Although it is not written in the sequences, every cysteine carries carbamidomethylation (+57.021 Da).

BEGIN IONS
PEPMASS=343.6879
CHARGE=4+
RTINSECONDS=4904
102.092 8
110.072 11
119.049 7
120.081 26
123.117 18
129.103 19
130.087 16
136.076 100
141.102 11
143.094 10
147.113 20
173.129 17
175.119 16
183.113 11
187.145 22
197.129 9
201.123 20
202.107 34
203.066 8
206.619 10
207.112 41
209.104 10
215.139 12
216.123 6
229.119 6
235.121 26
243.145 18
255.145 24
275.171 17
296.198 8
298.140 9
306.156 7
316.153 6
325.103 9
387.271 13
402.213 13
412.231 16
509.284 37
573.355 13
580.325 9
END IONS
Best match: VTLDSLYAPHAGK, probability 99%
Monoisotopic mass: 1370.7194 Da
From protein: Probable voltage-dependent anion-selective channel (vdac-1, Q21752)
Organism: Caenorhabditis elegans
Precursor neutral mass: 1370.722 Da
Residues the ladder does not order: V1-T2, L3-Y7, A11-G12
Ion assignments: {"136.076": "immonium Y", "509.284": "y5", "235.121": "int. PH", "255.145": "y5(2+)", "187.145": "int. TL-28", "201.123": "b2", "147.113": "y1", "129.103": "y1-18", "173.129": "a2", "275.171": "y3", "412.231": "y4", "130.087": "y1-17", "215.139": "int. TL", "183.113": "b2-18", "110.072": "immonium H", "209.104": "int. HA", "206.619": "y4(2+)", "580.325": "y6", "197.129": "int. TL-18", "298.140": "int. LDS-18", "296.198": "b3-18", "203.066": "int. DS", "306.156": "int. APH", "316.153": "int. LDS", "229.119": "int. LD"}

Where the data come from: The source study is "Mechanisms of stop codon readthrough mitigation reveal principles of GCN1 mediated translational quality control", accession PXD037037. Organisms in this study: Caenorhabditis elegans and Homo sapiens. The protease used was trypsin. The fragmentation method was HCD, and the measurements were made on Q Exactive HF.